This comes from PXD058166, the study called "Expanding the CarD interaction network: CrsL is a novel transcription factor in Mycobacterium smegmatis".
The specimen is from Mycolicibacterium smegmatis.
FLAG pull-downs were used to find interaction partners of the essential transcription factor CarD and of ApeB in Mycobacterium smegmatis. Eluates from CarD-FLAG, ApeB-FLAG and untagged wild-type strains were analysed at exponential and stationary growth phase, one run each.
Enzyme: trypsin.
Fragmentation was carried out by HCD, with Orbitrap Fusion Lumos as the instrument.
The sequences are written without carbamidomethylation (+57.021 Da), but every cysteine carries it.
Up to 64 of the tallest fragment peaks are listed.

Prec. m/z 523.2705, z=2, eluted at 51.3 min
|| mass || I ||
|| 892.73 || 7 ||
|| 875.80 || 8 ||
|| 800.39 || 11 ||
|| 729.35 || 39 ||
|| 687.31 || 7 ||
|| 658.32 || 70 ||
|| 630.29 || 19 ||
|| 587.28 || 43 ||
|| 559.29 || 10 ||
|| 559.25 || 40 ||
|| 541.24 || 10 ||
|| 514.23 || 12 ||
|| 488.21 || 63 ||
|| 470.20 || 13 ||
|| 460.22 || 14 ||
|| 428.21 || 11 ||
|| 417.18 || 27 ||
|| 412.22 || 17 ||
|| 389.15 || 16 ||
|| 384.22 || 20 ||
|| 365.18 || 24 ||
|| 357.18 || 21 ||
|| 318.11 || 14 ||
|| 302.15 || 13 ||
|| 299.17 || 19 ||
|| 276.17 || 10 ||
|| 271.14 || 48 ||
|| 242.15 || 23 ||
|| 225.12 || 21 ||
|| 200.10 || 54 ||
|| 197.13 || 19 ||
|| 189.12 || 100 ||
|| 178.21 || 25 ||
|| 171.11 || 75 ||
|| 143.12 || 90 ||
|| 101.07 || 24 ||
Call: AVADMVAAQLG (almost certain)
PTMs: none | Elemental formula: C44H76N12O15S | Theoretical neutral mass: 1044.5274 Da | Measured neutral mass: 1044.526 Da
Interpreted peaks:
mz,ion
189.12,y2
143.12,a2
171.11,b2
658.32,b7
488.21,b5
200.10,int AQ
271.14,int AAQ
587.28,b6
729.35,b8
417.18,int VADM
101.07,Imm-Q
242.15,b3
357.18,b4
384.22,int AAQL
299.17,y3-H2O
460.22,a5
318.11,int ADM
302.15,int MVA
470.20,b5-H2O